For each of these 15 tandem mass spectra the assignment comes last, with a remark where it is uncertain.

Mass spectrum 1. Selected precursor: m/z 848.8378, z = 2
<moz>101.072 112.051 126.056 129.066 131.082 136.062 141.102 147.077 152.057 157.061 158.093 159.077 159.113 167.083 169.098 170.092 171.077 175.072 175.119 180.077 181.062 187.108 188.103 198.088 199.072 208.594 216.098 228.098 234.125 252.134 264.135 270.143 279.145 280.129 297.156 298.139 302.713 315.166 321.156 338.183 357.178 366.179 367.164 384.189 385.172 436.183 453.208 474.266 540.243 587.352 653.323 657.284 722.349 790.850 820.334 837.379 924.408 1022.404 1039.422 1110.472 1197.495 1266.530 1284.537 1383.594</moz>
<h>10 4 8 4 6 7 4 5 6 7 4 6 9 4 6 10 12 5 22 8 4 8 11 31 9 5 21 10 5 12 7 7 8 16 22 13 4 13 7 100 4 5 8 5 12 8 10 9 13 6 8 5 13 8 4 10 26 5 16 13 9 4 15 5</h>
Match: QSVSSADSDS(ph)LSDYR, near certain
Modifications: phosphorylation on S10 | Calculated monoisotopic mass: 1695.6625 Da | Matched intensity: 72% | Bonds covered: 8 of 14 | Taxon: Neurospora crassa
Peak assignments:
101.072: a1
131.082: internal SA-CO
147.077: internal SS-CO
157.061: internal SS-H2O
158.093: y1-NH3
159.077: internal SA
159.113: internal SV-CO
169.098: internal SV-H2O
175.072: internal SS
175.119: y1
187.108: internal SV
188.103: a2
198.088: b2-H2O
199.072: b2-NH3
216.098: b2
297.156: b3-H2O
298.139: b3-NH3
315.166: b3
321.156: y2-NH3
338.183: y2
384.189: b4-H2O
385.172: b4-NH3
436.183: y3-NH3
453.208: y3
540.243: y4
653.323: y5
657.284: b7-H2O
722.349: y6-H3PO4
820.334: y6
837.379: y7-H3PO4
924.408: y8-H3PO4
1039.422: y9-H3PO4
1110.472: y10-H3PO4
1197.495: y11-H3PO4
1284.537: y12-H3PO4
1383.594: y13-H3PO4

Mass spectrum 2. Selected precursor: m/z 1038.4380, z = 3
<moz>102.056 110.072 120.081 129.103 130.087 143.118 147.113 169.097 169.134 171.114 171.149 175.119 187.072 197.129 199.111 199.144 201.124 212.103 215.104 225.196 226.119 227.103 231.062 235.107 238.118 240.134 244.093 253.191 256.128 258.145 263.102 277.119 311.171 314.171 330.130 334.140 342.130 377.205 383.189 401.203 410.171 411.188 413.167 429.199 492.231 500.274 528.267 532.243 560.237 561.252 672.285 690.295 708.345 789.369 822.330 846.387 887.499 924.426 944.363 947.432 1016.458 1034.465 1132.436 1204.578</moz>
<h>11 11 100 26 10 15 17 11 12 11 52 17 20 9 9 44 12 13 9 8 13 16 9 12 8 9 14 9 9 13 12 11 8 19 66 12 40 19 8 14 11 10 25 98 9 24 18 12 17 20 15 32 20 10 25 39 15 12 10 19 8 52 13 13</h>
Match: VVDDVPEDAFFDFEGEGISTGVES(ph)DTEK, near certain
Modifications: phosphorylation on S24 | Calculated monoisotopic mass: 3112.2962 Da | Matched intensity: 81% | Bonds covered: 9 of 27 | Taxon: Neurospora crassa
Peak assignments:
102.056: Imm-E
120.081: Imm-F
129.103: y1-H2O
130.087: y1-NH3
143.118: internal GI-CO
147.113: y1
169.134: internal VP-CO
171.114: internal GI
171.149: a2
187.072: internal DA
197.129: internal VP
199.144: b2
201.124: internal IS
215.104: internal VD
227.103: internal PE
231.062: internal DD
235.107: internal FD-CO
244.093: internal GEG
258.145: y2-H2O
263.102: internal FD
277.119: internal FE
314.171: b3
330.130: internal VDD
334.140: internal DAF
342.130: internal PED
377.205: y3
401.203: a4
410.171: internal FFD
411.188: b4-H2O
413.167: internal PEDA
429.199: b4
492.231: y4
500.274: a5
528.267: b5
560.237: internal PEDAF
561.252: y5-H3PO4
690.295: y6-H3PO4
789.369: y7-H3PO4
846.387: y8-H3PO4
944.363: y8
947.432: y9-H3PO4
1034.465: y10-H3PO4
1132.436: y10
1204.578: y12-H3PO4

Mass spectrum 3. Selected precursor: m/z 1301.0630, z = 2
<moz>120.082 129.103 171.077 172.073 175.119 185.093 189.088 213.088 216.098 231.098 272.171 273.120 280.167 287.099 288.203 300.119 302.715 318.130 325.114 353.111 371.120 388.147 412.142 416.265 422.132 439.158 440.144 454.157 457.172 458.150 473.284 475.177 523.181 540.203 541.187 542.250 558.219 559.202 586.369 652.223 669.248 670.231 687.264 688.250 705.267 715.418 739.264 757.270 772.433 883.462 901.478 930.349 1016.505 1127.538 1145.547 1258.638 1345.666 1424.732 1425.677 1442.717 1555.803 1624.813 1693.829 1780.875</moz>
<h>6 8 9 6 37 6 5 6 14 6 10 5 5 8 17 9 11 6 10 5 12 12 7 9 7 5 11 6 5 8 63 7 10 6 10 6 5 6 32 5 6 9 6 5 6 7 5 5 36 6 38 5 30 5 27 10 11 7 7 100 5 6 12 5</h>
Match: TNGDSTESSS(ph)LPSLEDEGEIGQLR, toss-up; else TNGDSTESS(ph)SLPSLEDEGEIGQLR, long shot; else TNGDSTES(ph)SSLPSLEDEGEIGQLR, long shot
Taxon: Neurospora crassa
Peak assignments (first sequence):
171.077: internal ST-H2O
172.073: internal NG
175.119: y1
185.093: internal PS
189.088: internal ST
213.088: internal TE-H2O
216.098: b2
231.098: internal TE
273.120: b3
287.099: internal NGD
288.203: y2
300.119: internal STE-H2O
318.130: internal STE
371.120: b4-NH3
388.147: b4
416.265: y3
457.172: b5-H2O
458.150: b5-NH3
473.284: y4
475.177: b5
542.250: internal PSLED
558.219: b6-H2O
559.202: b6-NH3
586.369: y5
687.264: b7-H2O
688.250: b7-NH3
705.267: b7
715.418: y6
772.433: y7
883.462: y8-H2O
901.478: y8
1016.505: y9
1127.538: y10-H2O
1145.547: y10
1258.638: y11
1345.666: y12
1425.677: y13-NH3
1442.717: y13
1555.803: y14
1624.813: y15-H3PO4

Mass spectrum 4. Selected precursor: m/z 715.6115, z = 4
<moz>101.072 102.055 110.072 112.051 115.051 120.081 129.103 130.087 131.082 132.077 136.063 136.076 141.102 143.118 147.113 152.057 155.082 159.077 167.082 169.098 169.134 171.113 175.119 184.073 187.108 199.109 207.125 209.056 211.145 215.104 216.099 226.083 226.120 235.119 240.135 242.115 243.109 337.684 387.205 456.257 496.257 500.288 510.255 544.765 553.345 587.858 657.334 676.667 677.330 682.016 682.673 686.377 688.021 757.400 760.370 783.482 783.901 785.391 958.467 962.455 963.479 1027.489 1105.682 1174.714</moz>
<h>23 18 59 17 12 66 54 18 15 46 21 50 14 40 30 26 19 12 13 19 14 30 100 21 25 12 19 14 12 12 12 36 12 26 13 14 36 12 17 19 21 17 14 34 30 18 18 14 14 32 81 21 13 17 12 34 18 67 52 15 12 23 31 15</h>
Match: NQSGISSSATEGPVGSKS(ph)PPKPLTPSIR, toss-up
Peak assignments:
101.072: Imm-Q
102.055: Imm-E
175.119: y1
226.083: b2-NH3
243.109: b2
553.345: y10(2+)
587.858: y11-H3PO4(2+)
783.482: y7
785.391: b17-H2O(2+)
1105.682: y10
1174.714: y11-H3PO4

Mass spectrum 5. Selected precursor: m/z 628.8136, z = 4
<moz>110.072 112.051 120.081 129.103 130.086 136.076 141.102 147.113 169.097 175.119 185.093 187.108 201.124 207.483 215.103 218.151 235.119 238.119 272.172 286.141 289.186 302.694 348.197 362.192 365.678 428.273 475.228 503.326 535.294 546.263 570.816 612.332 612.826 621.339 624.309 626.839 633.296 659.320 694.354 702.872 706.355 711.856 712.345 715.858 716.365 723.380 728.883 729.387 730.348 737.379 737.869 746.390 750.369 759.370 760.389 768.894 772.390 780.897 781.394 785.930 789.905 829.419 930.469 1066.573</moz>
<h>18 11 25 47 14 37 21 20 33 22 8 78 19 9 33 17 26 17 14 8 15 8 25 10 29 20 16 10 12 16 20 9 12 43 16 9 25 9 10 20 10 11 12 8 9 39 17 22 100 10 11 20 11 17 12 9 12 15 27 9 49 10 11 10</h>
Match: KTNGPGS(ph)VISSYTATTARPDRPR, toss-up; else KT(ph)NGPGSVISSYTATTARPDRPR, long shot
Taxon: Neurospora crassa
Peak assignments (first sequence):
136.076: Imm-Y
175.119: y1
272.172: y2
362.192: b8-H3PO4(2+)
428.273: y3
535.294: y9(2+)
570.816: y10(2+)
612.332: y11-H2O(2+)
612.826: y11-NH3(2+)
621.339: y11(2+)
624.309: precursor-H2O(4+)
694.354: y12-NH3(2+)
702.872: y12(2+)
723.380: b8-H3PO4
737.379: y13-H2O(2+)
737.869: y13-NH3(2+)
746.390: y13(2+)
780.897: y14-H2O(2+)
781.394: y14-NH3(2+)
789.905: y14(2+)

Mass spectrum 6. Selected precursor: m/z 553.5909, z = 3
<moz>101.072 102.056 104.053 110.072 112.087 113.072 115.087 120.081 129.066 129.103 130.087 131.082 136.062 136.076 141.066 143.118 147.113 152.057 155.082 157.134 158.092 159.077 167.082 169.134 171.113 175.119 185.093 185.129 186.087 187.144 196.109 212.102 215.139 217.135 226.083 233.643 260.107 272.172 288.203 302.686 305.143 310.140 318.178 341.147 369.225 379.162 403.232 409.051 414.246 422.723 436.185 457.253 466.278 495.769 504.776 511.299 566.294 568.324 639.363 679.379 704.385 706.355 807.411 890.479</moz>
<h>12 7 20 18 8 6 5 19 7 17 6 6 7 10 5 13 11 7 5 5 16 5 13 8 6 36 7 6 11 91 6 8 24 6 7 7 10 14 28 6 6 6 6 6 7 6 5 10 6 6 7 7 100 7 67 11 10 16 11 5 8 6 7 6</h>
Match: TLAGMVSGS(ph)PPDPPPR, very likely; else TLAGMVS(ph)GSPPDPPPR, long shot
Modifications: phosphorylation on S9 | Calculated monoisotopic mass: 1657.7535 Da | Matched intensity: 41% | Bonds covered: 5 of 15 | Taxon: Neurospora crassa
Peak assignments (first sequence):
104.053: Imm-M
112.087: Imm-R-NH3
158.092: y1-NH3
175.119: y1
187.144: a2
215.139: b2
233.643: y4(2+)
260.107: internal AGM
272.172: y2
310.140: internal PPD
369.225: y3
422.723: y8-H3PO4(2+)
466.278: y4

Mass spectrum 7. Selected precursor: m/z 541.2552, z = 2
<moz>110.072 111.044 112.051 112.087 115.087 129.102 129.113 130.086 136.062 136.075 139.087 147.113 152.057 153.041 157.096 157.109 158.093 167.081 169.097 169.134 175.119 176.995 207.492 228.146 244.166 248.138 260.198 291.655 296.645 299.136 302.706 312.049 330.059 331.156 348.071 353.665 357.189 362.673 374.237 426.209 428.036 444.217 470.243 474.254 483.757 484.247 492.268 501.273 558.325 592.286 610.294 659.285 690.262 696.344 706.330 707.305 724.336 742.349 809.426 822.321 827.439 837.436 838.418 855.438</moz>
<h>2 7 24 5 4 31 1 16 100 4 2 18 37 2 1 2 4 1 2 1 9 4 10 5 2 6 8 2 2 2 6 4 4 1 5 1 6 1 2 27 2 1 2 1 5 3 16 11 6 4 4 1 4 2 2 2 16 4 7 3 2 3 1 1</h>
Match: RAES(ph)PSNLK, near certain
Modifications: phosphorylation on S4 | Calculated monoisotopic mass: 1080.4965 Da | Matched intensity: 36% | Bonds covered: 6 of 8 | Taxon: Neurospora crassa
Peak assignments:
112.087: Imm-R-NH3
129.102: y1-H2O
129.113: a1
130.086: y1-NH3
147.113: y1
228.146: b2
260.198: y2
299.136: internal PSN
357.189: b3
362.673: b7-H3PO4(2+)
374.237: y3
426.209: b4-H3PO4
492.268: precursor-H3PO4(2+)
558.325: y5
610.294: b6-H3PO4
690.262: b6-H2O
724.336: b7-H3PO4
822.321: b7

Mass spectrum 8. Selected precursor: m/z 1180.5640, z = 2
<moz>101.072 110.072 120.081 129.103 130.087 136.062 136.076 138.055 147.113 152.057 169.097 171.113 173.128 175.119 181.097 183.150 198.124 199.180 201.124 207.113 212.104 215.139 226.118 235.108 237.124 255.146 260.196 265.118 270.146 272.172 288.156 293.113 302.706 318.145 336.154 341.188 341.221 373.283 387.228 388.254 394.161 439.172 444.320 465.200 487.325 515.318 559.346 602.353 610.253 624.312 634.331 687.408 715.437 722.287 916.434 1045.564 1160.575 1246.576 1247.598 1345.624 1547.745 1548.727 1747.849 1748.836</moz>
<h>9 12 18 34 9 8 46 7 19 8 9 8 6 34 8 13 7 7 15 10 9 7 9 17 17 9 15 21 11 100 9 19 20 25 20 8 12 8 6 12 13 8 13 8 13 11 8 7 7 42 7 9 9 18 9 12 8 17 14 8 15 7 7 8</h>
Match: KSSIVSITTVTQTYEPADS(ph)PR, very likely
Modifications: phosphorylation on S19 | Calculated monoisotopic mass: 2359.1308 Da | Matched intensity: 43% | Bonds covered: 7 of 20 | Taxon: Neurospora crassa
Peak assignments:
101.072: Imm-Q
136.076: Imm-Y
175.119: y1
198.124: b2-H2O
255.146: y2-NH3
270.146: internal SSI-H2O
272.172: y2
288.156: internal SSI
394.161: internal TYE
439.172: y3
487.325: a5
515.318: b5
602.353: b6
624.312: y6-H3PO4
715.437: b7
722.287: y6
1246.576: y11-H3PO4
1345.624: y12-H3PO4
1547.745: y14-H3PO4
1747.849: y16-H3PO4

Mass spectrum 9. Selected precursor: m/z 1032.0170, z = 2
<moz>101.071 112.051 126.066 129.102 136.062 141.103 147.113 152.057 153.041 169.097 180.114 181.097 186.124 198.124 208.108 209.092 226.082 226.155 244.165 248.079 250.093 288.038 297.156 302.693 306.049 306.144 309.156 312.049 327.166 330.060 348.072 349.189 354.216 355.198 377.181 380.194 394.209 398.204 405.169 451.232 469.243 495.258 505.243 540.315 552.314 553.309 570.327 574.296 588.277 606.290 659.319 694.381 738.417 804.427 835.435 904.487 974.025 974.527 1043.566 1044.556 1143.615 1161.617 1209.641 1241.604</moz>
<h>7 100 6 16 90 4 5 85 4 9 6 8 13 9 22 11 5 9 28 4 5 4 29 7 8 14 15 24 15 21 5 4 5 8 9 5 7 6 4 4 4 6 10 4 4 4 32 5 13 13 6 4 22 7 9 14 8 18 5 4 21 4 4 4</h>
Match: QPPAQTAKPAAPS(ph)PAPTQPK, very likely
Modifications: phosphorylation on S13 | Calculated monoisotopic mass: 2062.0249 Da | Matched intensity: 41% | Bonds covered: 6 of 19 | Taxon: Neurospora crassa
Peak assignments:
101.071: a1
129.102: y1-H2O
147.113: y1
198.124: a2
208.108: b2-H2O
209.092: b2-NH3
226.155: y2-H2O
244.165: y2
297.156: internal PAQ
306.144: b3-NH3
309.156: internal PTQ-H2O
327.166: internal PTQ
354.216: y3-H2O
355.198: y3-NH3
377.181: b4-NH3
394.209: b4
398.204: internal PAQT
469.243: internal PAQTA
495.258: internal PPAQT
505.243: b5-NH3
552.314: y5-H2O
570.327: y5
606.290: b6-NH3
738.417: y7
904.487: y9-H3PO4
1043.566: b11-H2O
1044.556: b11-NH3
1143.615: y12-H3PO4
1241.604: y12

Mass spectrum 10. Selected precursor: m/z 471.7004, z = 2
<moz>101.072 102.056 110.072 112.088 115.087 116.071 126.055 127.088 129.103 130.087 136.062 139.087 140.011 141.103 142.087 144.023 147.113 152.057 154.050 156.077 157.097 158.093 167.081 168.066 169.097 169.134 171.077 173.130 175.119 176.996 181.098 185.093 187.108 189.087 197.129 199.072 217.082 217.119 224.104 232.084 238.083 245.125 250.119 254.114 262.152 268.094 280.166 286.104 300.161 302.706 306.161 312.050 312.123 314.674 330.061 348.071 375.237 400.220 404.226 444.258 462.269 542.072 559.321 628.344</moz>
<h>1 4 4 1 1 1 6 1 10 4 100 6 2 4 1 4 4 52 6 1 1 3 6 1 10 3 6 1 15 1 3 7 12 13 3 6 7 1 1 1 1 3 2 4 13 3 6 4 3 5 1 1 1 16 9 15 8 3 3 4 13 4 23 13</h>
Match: SES(ph)PSISR, near certain
Modifications: phosphorylation on S3 | Calculated monoisotopic mass: 941.3855 Da | Matched intensity: 32% | Bonds covered: 6 of 7 | Taxon: Neurospora crassa
Peak assignments:
102.056: Imm-E
112.088: Imm-R-NH3
158.093: y1-NH3
175.119: y1
189.087: a2
199.072: b2-H2O
217.082: b2
245.125: y2-NH3
262.152: y2
280.166: y5(2+)
286.104: b3-H3PO4
314.674: y6-H3PO4(2+)
375.237: y3
444.258: y4-H2O
462.269: y4
559.321: y5
628.344: y6-H3PO4

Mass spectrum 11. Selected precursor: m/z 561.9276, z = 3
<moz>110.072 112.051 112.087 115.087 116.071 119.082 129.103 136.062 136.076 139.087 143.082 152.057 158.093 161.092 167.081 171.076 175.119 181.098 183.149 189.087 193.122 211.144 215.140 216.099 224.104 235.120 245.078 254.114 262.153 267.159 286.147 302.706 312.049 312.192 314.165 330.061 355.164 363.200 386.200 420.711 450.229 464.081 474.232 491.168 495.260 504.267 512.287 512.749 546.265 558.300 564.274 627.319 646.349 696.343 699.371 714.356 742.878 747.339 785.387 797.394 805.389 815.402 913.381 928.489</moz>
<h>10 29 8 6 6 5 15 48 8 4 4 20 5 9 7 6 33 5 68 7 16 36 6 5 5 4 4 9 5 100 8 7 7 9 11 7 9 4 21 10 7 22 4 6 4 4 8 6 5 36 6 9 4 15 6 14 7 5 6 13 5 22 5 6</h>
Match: TSERPPLS(ph)ATNSTSR, likely; else TSERPPLSAT(ph)NSTSR, long shot
Taxon: Neurospora crassa
Peak assignments (first sequence):
112.087: Imm-R-NH3
158.093: y1-NH3
161.092: a2
171.076: b2-H2O
175.119: y1
189.087: b2
262.153: y2
286.147: b5(2+)
363.200: y3
450.229: y4
474.232: b4
546.265: y5-H2O
564.274: y5
742.878: y14-H3PO4(2+)
805.389: y8-H3PO4

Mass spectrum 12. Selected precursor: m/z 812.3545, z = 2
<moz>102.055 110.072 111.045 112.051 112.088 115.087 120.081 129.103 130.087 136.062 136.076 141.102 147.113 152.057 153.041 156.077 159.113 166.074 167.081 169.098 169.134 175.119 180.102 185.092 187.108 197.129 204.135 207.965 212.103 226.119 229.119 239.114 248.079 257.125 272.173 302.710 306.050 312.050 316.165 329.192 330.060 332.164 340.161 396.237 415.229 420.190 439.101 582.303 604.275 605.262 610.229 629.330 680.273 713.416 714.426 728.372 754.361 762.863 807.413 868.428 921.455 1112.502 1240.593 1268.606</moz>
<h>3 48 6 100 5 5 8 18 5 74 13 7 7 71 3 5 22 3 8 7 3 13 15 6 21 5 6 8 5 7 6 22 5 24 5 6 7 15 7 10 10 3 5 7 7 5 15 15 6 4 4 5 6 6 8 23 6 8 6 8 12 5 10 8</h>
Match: RLGS(ph)GEPQNPSYHT with an M+1 precursor, very likely
Modifications: phosphorylation on S4 | Calculated monoisotopic mass: 1621.6886 Da | Matched intensity: 24% | Bonds covered: 4 of 13
Peak assignments:
102.055: y1-H2O
110.072: Imm-H
112.088: Imm-R-NH3
136.076: Imm-Y
239.114: y2-H2O
257.125: y2
340.161: internal PQN
396.237: b4-H3PO4
420.190: y3
582.303: b6-H3PO4
604.275: y5
680.273: b6
762.863: precursor-H3PO4(2+)
807.413: b8-H3PO4
921.455: b9-H3PO4
1268.606: b12-H3PO4

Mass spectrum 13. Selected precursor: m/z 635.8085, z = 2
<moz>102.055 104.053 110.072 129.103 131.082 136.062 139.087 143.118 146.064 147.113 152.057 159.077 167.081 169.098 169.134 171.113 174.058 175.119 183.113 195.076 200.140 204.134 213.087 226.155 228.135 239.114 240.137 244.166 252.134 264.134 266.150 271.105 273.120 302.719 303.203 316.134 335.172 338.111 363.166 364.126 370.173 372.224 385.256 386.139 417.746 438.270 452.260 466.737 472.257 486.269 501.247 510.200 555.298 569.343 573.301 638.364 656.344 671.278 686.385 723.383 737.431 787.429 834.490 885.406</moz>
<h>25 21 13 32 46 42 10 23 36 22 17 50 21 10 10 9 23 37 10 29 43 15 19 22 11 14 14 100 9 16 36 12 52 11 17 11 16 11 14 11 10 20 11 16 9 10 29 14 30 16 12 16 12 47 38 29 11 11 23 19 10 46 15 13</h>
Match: SANITISNS(ph)VGK, very likely
Modifications: phosphorylation on S9 | Calculated monoisotopic mass: 1269.5966 Da | Matched intensity: 28% | Bonds covered: 7 of 11 | Taxon: Neurospora crassa
Peak assignments:
129.103: y1-H2O
131.082: a2
147.113: y1
159.077: b2
204.134: y2
273.120: b3
303.203: y3
372.224: y4-H3PO4
486.269: y5-H3PO4
573.301: y6-H3PO4
671.278: y6
686.385: y7-H3PO4
787.429: y8-H3PO4
885.406: y8

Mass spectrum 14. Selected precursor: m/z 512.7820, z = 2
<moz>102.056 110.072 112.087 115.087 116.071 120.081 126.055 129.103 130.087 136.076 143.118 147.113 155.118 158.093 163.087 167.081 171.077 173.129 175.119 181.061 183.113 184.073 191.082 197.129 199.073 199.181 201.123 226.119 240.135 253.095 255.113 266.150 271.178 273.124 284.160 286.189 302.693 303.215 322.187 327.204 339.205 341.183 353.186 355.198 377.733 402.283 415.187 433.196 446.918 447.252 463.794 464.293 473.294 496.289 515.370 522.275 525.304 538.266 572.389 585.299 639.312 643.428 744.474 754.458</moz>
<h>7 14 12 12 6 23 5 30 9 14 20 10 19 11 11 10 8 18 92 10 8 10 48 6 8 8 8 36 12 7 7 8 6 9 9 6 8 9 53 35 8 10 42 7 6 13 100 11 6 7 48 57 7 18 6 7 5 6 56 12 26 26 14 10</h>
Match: S(ph)LTAGLVKR, near certain
Modifications: phosphorylation on S1 | Calculated monoisotopic mass: 1023.5478 Da | Matched intensity: 29% | Bonds covered: 7 of 8 | Taxon: Neurospora crassa
Peak assignments:
112.087: Imm-R-NH3
158.093: y1-NH3
175.119: y1
183.113: b2-H3PO4
253.095: a2
284.160: b3-H3PO4
286.189: y2-NH3
303.215: y2
355.198: b4-H3PO4
402.283: y3
463.794: precursor-H3PO4(2+)
515.370: y4
525.304: b6-H3PO4
572.389: y5
643.428: y6
744.474: y7

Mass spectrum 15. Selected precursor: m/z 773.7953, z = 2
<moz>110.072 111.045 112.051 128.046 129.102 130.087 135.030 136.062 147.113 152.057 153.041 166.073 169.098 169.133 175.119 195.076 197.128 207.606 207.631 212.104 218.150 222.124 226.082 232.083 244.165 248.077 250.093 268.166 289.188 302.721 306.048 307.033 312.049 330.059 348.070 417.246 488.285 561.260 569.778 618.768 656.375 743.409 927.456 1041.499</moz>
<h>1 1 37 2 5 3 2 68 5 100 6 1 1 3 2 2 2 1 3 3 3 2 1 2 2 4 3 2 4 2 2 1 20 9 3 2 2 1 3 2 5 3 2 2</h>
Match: (ac)-ST(ph)PNS(ph)DSPAAQAAK, toss-up; else (ac)-S(ph)TPNS(ph)DSPAAQAAK, long shot; else (ac)-ST(ph)PNSDS(ph)PAAQAAK, long shot; else (ac)-S(ph)TPNSDS(ph)PAAQAAK, long shot
Taxon: Neurospora crassa
Peak assignments (first sequence):
129.102: y1-H2O
130.087: y1-NH3
147.113: y1
218.150: y2
289.188: y3
417.246: y4
488.285: y5
569.778: y12-H3PO4(2+)
618.768: y12(2+)
656.375: y7
743.409: y8
927.456: y10-H3PO4
1041.499: y11-H3PO4

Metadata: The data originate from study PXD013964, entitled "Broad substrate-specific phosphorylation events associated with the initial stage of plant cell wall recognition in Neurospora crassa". This one is from Neurospora crassa. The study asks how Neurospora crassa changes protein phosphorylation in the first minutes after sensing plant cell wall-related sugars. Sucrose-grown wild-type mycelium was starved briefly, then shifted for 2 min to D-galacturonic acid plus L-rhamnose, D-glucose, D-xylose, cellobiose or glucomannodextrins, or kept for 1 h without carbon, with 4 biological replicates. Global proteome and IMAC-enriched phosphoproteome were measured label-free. The enzyme used for digestion was trypsin. For these measurements the instrument was Q Exactive.